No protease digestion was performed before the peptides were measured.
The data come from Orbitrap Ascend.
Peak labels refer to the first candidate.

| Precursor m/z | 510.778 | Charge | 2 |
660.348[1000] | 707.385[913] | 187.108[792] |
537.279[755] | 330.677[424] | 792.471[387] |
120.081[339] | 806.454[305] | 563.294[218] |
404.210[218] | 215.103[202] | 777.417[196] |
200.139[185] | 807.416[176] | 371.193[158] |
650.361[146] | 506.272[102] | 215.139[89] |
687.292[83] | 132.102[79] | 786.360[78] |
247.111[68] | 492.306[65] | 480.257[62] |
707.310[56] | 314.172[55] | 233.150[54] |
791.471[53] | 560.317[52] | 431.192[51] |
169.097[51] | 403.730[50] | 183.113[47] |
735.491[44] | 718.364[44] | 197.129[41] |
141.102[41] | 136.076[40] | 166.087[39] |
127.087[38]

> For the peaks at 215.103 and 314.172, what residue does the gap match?
The difference is 99.069, which corresponds to valine (V), residue mass 99.068.

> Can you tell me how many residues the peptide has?
10 amino acid residues.

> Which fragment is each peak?
166.09 (y1) | 480.26 (y4) | 537.28 (y5) | 650.36 (y6) | 707.39 (y7) | 806.45 (y8) | 403.73 (y8++) | 215.10 (b2) | 314.17 (b3) | 371.19 (b4) | 187.11 (a2) | 120.08 (Imm-F)

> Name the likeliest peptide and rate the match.
DVVGIGGTRF
Match probability: 99%
Alternative assignments: -
Another precursor seems to contribute: DVFPGPSFR (2+), giving 506.27 (y4) | 563.29 (y5) | 660.35 (y6) | 807.42 (y7)